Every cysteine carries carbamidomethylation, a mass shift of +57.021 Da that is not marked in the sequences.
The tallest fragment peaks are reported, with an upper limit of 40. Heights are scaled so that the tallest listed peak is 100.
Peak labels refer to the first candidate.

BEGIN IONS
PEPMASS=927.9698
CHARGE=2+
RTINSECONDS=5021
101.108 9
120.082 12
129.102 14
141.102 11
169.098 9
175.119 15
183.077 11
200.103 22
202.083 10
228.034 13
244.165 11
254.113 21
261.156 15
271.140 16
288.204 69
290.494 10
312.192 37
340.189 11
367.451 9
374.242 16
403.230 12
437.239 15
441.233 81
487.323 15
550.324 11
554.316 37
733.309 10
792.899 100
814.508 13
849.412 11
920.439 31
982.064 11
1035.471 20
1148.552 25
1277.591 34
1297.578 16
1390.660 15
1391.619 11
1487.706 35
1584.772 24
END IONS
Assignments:
y13²⁺ 792.899
y2 288.204
y10 1277.591
y7 920.439
y9 1148.552
y13 1584.772
b2 200.103
b3-NH3 254.113
y8 1035.471
b3 271.140
y1 175.119
int(PPIE) 437.239
y3 403.230
y6 849.412
b2-NH3 183.077
int(PPIEL) 550.324
int(PIE) 340.189
int(AP-CO) 141.102
y5-NH3 733.309
int(AP) 169.098
Ranking:
- QAAPPIELDAVW(diox)EDIR, probability 0.85
- anything else, probability 0.15
Modifications: dioxidation on W12
Chemical formula: C82H127N21O28
Calculated monoisotopic mass: 1853.9159 Da
Mass error: +4.9 ppm
Share of listed intensity explained: 55%
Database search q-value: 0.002
Protein match: Pre-mRNA-processing factor 40 homolog A (PRPF40A, O75400)
Observed mass: 1853.925 Da
Order not fixed by the main ion series: Q1-A2, P4-I6, V11-E13

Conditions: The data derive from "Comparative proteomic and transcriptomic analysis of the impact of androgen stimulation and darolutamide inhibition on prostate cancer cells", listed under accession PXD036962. This sample is of Homo sapiens origin. Sample conditions: strain: VCaP; material: prostate cancer cell line. Digested with trypsin. MS instrument: Q Exactive Plus | fragmentation: HCD.